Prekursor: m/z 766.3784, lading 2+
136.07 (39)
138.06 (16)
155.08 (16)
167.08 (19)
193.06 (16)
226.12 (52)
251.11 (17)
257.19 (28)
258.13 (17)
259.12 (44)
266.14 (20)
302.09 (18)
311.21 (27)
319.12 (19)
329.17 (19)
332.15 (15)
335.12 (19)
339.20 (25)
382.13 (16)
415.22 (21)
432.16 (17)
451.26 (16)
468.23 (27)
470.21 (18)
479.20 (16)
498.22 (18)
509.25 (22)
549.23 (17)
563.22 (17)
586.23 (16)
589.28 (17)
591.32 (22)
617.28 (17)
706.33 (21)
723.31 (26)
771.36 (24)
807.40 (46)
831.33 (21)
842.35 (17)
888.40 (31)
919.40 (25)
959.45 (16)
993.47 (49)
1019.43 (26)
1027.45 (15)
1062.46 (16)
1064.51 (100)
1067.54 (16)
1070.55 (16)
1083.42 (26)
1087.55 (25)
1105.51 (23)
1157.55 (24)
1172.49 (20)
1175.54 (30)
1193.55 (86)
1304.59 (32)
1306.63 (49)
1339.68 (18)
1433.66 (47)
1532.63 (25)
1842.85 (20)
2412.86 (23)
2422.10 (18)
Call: GPALEAWTDRELSS, probability 99%
Precursor error: +7.1 ppm; Share of listed intensity explained: 30%; Bond coverage: 8 of 13; Source protein: Xylosyltransferase 2 (XYLT2, Q9H1B5); Position in protein: 805-818; Protein's organism: Homo sapiens; Precursor neutral mass: 1530.742 Da; Residues the ladder does not order: G1-A3, R10-L12
Assignments: 1064.51: y9; 1193.55: y10; 226.12: b3; 1306.63: y11; 993.47: y8; 807.40: y7; 1175.54: y10-H2O; 339.20: b4; 591.32: y5; 706.33: y6; 1339.68: b12

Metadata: The sample material stems from Homo sapiens. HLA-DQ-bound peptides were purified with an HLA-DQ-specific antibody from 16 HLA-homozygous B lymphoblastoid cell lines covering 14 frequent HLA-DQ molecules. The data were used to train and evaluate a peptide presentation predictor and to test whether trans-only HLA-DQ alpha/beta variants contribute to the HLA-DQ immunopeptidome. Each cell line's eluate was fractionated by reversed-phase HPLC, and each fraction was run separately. The sample: run type: fraction series; material: HLA-homozygous B lymphoblastoid cells; medium: RPMI with 15% fetal bovine serum and sodium pyruvate; extract: HLA-DQ-bound peptides (SPVL3 antibody affinity eluate); fraction: RP-HPLC fraction 22. Keep in mind that nobody digested this sample with a protease before measuring it. The instrument in this experiment was TripleTOF 5600.